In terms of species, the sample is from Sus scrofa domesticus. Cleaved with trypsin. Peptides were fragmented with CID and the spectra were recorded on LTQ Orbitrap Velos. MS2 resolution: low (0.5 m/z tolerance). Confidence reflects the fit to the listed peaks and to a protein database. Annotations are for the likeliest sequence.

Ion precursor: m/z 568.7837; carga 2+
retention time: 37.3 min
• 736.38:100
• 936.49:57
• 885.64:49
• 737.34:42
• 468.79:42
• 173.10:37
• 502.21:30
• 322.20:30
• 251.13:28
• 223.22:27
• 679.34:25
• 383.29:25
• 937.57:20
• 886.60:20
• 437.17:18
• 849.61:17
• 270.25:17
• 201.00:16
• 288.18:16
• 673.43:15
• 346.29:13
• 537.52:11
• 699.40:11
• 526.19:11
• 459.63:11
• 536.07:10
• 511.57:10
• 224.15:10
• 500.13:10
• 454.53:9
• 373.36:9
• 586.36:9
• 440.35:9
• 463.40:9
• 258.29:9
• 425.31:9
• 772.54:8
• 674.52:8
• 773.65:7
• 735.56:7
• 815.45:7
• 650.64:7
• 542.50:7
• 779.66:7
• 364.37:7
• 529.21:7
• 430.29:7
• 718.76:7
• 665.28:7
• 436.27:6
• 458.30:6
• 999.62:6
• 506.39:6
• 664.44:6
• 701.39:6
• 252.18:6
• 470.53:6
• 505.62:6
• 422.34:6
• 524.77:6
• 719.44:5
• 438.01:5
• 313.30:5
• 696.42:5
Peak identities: y2 at 322.20, y3 at 437.17, y5 at 679.34, y6 at 736.38, y7^2 at 425.31, y8 at 936.49, y8^2 at 468.79, b3 at 288.18, b5 at 458.30, b8 at 815.45, y6-NH3 at 719.44, b3-H2O at 270.25, b4-H2O at 383.29, b5-H2O at 440.35, a2 at 173.10, a4 at 373.36, a5 at 430.29, y3 isotope at 438.01, y6 isotope at 737.34, y8 isotope at 937.57
Best candidate: TVSIGIEDM[Oxidation]R
ID confidence: 99%
Mods: oxidation on M9
Calculated monoisotopic mass: 1135.5543 Da
Explained intensity: 50%
Bonds covered: 6 of 9
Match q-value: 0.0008